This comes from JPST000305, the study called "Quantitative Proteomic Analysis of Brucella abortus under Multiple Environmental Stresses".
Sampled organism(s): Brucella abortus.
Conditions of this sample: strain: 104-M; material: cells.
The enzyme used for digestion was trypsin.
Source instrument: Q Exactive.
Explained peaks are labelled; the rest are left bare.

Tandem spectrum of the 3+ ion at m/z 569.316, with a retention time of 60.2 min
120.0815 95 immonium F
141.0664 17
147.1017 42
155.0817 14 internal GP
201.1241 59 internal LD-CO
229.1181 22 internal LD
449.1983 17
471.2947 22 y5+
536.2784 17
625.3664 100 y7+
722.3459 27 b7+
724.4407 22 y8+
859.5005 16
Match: GEALDHVLFVGPPGLGK
Probability correct: 90%
PTMs: none
Calculated monoisotopic mass: 1704.9199 Da
Share of listed intensity explained: 77%
Bonds covered: 4 of 16
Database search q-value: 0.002
Protein: Holliday junction branch migration complex subunit RuvB (ruvB, Q57BH8)
Protein positions: 49-65
Organism: Brucella abortus
Neutral mass: 1704.926 Da
Residues whose order the peaks leave open: G1-V7, L8-F9, G11-P12, P13-K17